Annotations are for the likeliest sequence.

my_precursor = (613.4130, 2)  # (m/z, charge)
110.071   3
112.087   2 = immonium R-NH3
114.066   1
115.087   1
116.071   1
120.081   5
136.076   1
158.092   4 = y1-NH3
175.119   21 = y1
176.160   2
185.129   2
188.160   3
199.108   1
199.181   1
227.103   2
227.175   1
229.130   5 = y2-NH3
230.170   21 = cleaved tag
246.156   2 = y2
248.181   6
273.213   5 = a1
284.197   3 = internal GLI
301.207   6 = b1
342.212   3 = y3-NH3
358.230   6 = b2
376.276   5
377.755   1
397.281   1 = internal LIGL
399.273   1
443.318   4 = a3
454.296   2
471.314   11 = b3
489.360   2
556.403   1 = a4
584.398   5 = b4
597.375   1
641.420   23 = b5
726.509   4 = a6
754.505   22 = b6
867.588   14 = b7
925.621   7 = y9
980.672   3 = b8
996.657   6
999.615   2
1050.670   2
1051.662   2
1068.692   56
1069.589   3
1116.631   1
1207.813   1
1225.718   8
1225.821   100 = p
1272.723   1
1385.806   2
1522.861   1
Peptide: [TMT6plex]-AGLIGLLLAR
P(correct): 99%
Mods: a TMT 6/10/11-plex tag on the N-terminus; Molecular formula: C54[13C]4H105N14[15N]O13; Monoisotopic mass: 1224.8121 Da; Share of listed intensity explained: 68%; Bond coverage: 9 of 9; From protein: MICOS complex subunit MIC26 (APOO, Q9BUR5); Position in protein: 120-129; Taxon: Homo sapiens; Termini: one end was not made by the enzyme

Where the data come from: The specimen is from Homo sapiens. Recorded for this sample: material: esophageal biopsy; multiplexed: Barrett's esophagus, paired adjacent normal and non-Barrett's control biopsies. The digestion used trypsin. For these measurements the instrument was Q Exactive HF-X. Charge deconvolution was applied to those fragments whose charge was readable.